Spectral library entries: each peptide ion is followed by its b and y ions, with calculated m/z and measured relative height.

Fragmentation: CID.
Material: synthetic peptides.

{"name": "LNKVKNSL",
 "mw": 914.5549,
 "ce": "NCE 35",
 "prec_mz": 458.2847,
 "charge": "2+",
 "mz_array": [132.102, 219.134, 228.134, 231.140, 333.177, 344.721, 349.221, 356.229, 392.737, 401.743, 560.340, 583.393, 688.435, 697.436, 784.468, 802.478],
 "intensity_array": [2, 13, 26, 3, 9, 11, 7, 18, 45, 100, 55, 8, 41, 17, 4, 11],
 "assignment": ["y1", "y2", "b2", "y4^2+", "y3", "y6^2+", "b6^2+", "b3", "b7^2+", "y7^2+", "y5", "b5", "y6", "b6", "b7", "y7"]}

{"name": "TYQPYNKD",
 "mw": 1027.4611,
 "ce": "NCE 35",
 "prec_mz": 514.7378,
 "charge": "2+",
 "mz_array": [262.140, 265.118, 376.183, 382.682, 393.177, 448.219, 464.214, 490.230, 539.246, 636.299, 653.293, 764.357, 767.336, 895.431],
 "intensity_array": [3, 25, 7, 14, 20, 21, 4, 4, 1, 100, 4, 46, 9, 4],
 "assignment": ["y2", "b2", "y3", "y6^2+", "b3", "b7^2+", "y7^2+", "b4", "y4", "y5", "b5", "y6", "b6", "b7"]}

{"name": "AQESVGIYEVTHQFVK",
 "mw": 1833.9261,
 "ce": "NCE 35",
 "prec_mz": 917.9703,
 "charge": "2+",
 "mz_array": [329.146, 393.250, 416.178, 515.246, 521.308, 572.267, 632.340, 657.820, 658.367, 660.851, 685.352, 710.385, 721.849, 753.901, 759.415, 795.383, 818.422, 844.918, 848.415, 858.483, 882.452, 977.457, 987.526, 1076.526, 1150.589, 1177.573, 1263.673, 1314.632, 1320.695, 1419.763, 1442.691, 1506.795, 1589.759, 1635.838, 1688.828],
 "intensity_array": [6, 9, 3, 9, 14, 6, 6, 6, 23, 20, 9, 6, 3, 31, 40, 14, 51, 9, 6, 26, 29, 6, 40, 6, 100, 6, 14, 6, 91, 14, 11, 11, 6, 9, 11],
 "assignment": ["b3", "y3", "b4", "b5", "y4", "b6", "y10^2+", "b12^2+", "y5", "y11^2+", "b7", "y12^2+", "b13^2+", "y13^2+", "y6", "b14^2+", "y14^2+", "b15^2+", "b8", "y7", "y15^2+", "b9", "y8", "b10", "y9", "b11", "y10", "b12", "y11", "y12", "b13", "y13", "b14", "y14", "b15"]}

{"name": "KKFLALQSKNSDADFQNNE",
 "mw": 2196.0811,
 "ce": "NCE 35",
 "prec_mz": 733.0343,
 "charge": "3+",
 "mz_array": [262.103, 376.146, 415.268, 458.784, 504.205, 517.350, 522.832, 579.853, 588.387, 623.369, 641.271, 651.273, 680.883, 684.787, 701.471, 716.401, 748.816, 766.300, 773.915, 805.358, 829.529, 837.337, 840.877, 847.449, 897.419, 911.478, 916.561, 952.364, 968.500, 970.953, 1025.521, 1035.000, 1039.396, 1153.439],
 "intensity_array": [4, 6, 3, 1, 7, 2, 8, 4, 6, 9, 2, 12, 16, 47, 9, 31, 4, 6, 37, 2, 6, 5, 2, 58, 2, 100, 2, 5, 71, 5, 41, 8, 2, 2],
 "assignment": ["y2", "y3", "b7^2+", "b8^2+", "y4", "b4", "b9^2+", "b10^2+", "b5", "b11^2+", "y11^2+", "y5", "b12^2+", "y12^2+", "b6", "b13^2+", "y13^2+", "y6", "b14^2+", "y14^2+", "b7", "y7", "y15^2+", "b15^2+", "y16^2+", "b16^2+", "b8", "y8", "b17^2+", "y17^2+", "b18^2+", "y18^2+", "y9", "y10"]}

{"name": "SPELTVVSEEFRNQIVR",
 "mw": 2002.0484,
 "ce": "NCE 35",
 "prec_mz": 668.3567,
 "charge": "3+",
 "mz_array": [314.135, 315.190, 387.271, 427.219, 466.775, 528.266, 531.296, 595.817, 627.335, 629.373, 639.333, 688.868, 726.403, 738.402, 788.926, 808.899, 813.435, 845.468, 909.989, 914.976, 958.515, 1071.520],
 "intensity_array": [10, 1, 1, 9, 7, 5, 4, 10, 6, 1, 64, 51, 3, 44, 100, 2, 1, 47, 52, 3, 3, 1],
 "assignment": ["b3", "y5^2+", "y3", "b4", "y7^2+", "b5", "y8^2+", "y9^2+", "b6", "y5", "y10^2+", "y11^2+", "b7", "y12^2+", "y13^2+", "b14^2+", "b8", "y14^2+", "y15^2+", "b16^2+", "y16^2+", "b10"]}

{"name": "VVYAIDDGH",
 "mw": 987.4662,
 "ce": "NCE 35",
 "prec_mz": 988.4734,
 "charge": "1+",
 "mz_array": [328.125, 362.207, 433.245, 443.152, 546.329, 556.236, 627.273, 661.356, 776.383, 790.337, 833.404, 889.405],
 "intensity_array": [16, 12, 29, 51, 21, 36, 46, 11, 25, 100, 33, 4],
 "assignment": ["y3", "b3", "b4", "y4", "b5", "y5", "y6", "b6", "b7", "y7", "b8", "y8"]}

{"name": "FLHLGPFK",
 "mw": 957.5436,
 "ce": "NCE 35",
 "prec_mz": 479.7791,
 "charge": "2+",
 "mz_array": [147.113, 261.160, 349.703, 391.234, 398.219, 406.245, 448.255, 511.303, 561.340, 568.324, 665.377, 698.398, 811.482, 812.445],
 "intensity_array": [2, 6, 100, 4, 24, 12, 30, 10, 32, 4, 1, 50, 2, 11],
 "assignment": ["y1", "b2", "y6^2+", "y3", "b3", "y7^2+", "y4", "b4", "y5", "b5", "b6", "y6", "y7", "b7"]}

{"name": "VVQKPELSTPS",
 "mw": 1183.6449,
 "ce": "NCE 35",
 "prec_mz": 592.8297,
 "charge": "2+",
 "mz_array": [199.144, 203.103, 304.150, 327.203, 341.200, 391.182, 441.258, 455.298, 491.782, 493.761, 504.266, 540.308, 543.295, 552.350, 681.393, 730.362, 794.477, 858.457, 881.509, 982.557, 986.515],
 "intensity_array": [4, 33, 8, 6, 4, 3, 1, 5, 2, 17, 4, 30, 5, 2, 3, 9, 10, 9, 15, 100, 10],
 "assignment": ["b2", "y2", "y3", "b3", "b6^2+", "y4", "b8^2+", "b4", "b9^2+", "y9^2+", "y5", "b10^2+", "y10^2+", "b5", "b6", "y7", "b7", "y8", "b8", "b9", "y9"]}

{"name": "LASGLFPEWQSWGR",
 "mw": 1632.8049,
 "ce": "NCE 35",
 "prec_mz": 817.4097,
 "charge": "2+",
 "mz_array": [329.182, 418.220, 442.266, 505.252, 523.246, 589.334, 596.780, 633.310, 681.833, 725.349, 1001.509, 1045.485, 1129.568, 1192.553, 1305.637, 1402.679],
 "intensity_array": [8, 4, 17, 15, 4, 55, 11, 4, 4, 26, 8, 100, 6, 30, 4, 4],
 "assignment": ["b4", "y3", "b5", "y4", "y8^2+", "b6", "y9^2+", "y5", "y11^2+", "y12^2+", "b9", "y8", "b10", "y9", "y10", "b12"]}

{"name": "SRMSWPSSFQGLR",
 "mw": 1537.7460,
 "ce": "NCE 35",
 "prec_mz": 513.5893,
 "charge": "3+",
 "mz_array": [310.679, 324.650, 345.224, 354.195, 373.176, 416.692, 446.238, 460.208, 462.213, 473.283, 533.742, 597.772, 620.352, 626.282, 648.292, 682.824, 707.383, 794.416, 832.377],
 "intensity_array": [17, 13, 26, 13, 26, 35, 100, 22, 9, 26, 22, 35, 22, 4, 65, 13, 22, 13, 4],
 "assignment": ["y5^2+", "b5^2+", "y3", "y6^2+", "b6^2+", "b7^2+", "y8^2+", "b8^2+", "b4", "y4", "b9^2+", "b10^2+", "y5", "b11^2+", "b5", "b12^2+", "y6", "y7", "b7"]}

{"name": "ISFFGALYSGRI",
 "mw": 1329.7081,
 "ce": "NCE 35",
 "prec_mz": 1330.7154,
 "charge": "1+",
 "mz_array": [595.320, 623.319, 736.403, 836.462, 983.531, 1130.599, 1199.621, 1217.631],
 "intensity_array": [2, 2, 1, 1, 1, 2, 15, 100],
 "assignment": ["y5", "b6", "b7", "y8", "y9", "y10", "b11", "y11"]}

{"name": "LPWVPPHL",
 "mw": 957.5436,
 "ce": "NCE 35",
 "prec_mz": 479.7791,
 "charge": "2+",
 "mz_array": [211.144, 269.161, 366.214, 374.711, 397.223, 414.232, 423.237, 463.266, 496.292, 562.335, 690.397, 748.414, 827.456, 845.467],
 "intensity_array": [6, 5, 9, 8, 9, 18, 100, 57, 12, 13, 4, 17, 2, 1],
 "assignment": ["b2", "y2", "y3", "y6^2+", "b3", "b7^2+", "y7^2+", "y4", "b4", "y5", "b6", "y6", "b7", "y7"]}